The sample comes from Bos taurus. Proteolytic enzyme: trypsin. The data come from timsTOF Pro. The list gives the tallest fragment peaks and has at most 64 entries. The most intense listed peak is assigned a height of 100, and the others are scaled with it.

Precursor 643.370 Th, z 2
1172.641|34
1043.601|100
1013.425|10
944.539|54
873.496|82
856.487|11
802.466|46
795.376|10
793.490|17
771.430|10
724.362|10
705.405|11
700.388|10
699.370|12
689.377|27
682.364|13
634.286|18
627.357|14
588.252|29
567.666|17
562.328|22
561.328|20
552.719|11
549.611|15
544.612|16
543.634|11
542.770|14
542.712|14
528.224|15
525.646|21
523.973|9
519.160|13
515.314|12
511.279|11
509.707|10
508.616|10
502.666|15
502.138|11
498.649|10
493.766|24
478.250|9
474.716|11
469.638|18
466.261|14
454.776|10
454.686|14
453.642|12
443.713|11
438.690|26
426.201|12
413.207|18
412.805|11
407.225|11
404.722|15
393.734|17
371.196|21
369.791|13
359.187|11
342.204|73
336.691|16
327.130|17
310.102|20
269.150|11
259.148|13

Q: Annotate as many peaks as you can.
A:
561.328	y5
689.377	y6
802.466	y7
873.496	y8
944.539	y9
1043.601	y10
1172.641	y11
342.204	b3
856.487	y8-NH3
466.261	b5-H2O

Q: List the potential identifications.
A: LEVAALQESVVK, confident, 99%

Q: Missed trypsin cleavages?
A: No, none.

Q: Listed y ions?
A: y5, y6, y7, y8, y9, y10 and y11.